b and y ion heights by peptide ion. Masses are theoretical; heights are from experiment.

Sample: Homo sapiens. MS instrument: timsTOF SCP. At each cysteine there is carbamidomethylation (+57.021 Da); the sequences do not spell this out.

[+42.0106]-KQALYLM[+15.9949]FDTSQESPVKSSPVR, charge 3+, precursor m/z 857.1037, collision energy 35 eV
• 299.1714: 83 b(2)
• 527.2755: 100 b(8)++
• 758.8837: 49 y(14)++
• 759.4399: 83 b(6)
• 807.3795: 54 b(13)++
• 832.4179: 75 y(15)++
• 906.4753: 28 b(7)
• 1053.5438: 80 b(8)

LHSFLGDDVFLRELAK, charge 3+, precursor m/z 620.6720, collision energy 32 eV
• 251.1503: 63 b(2)
• 331.2340: 54 y(3)
• 338.1823: 100 b(3)
• 488.3029: 77 y(8)++
• 545.8164: 65 y(9)++
• 631.8406: 75 y(11)++
• 688.3826: 35 y(12)++
• 761.9169: 89 y(13)++
• 805.4329: 75 y(14)++
• 876.5302: 51 y(7)
• 975.5986: 43 y(8)
• 1262.6740: 56 y(11)

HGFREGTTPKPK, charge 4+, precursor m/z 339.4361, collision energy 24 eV
• 235.1603: 45 y(4)++
• 244.1656: 26 y(2)
• 249.6322: 79 b(4)++
• 314.1535: 70 b(5)++
• 342.1561: 26 b(3)
• 342.6642: 77 b(6)++
• 372.2605: 51 y(3)
• 393.1881: 100 b(7)++
• 443.7119: 68 b(8)++
• 469.3133: 46 y(4)
• 498.2572: 50 b(4)
• 556.2858: 33 b(10)++
• 627.2997: 33 b(5)
• 684.3212: 37 b(6)
• 785.3689: 41 b(7)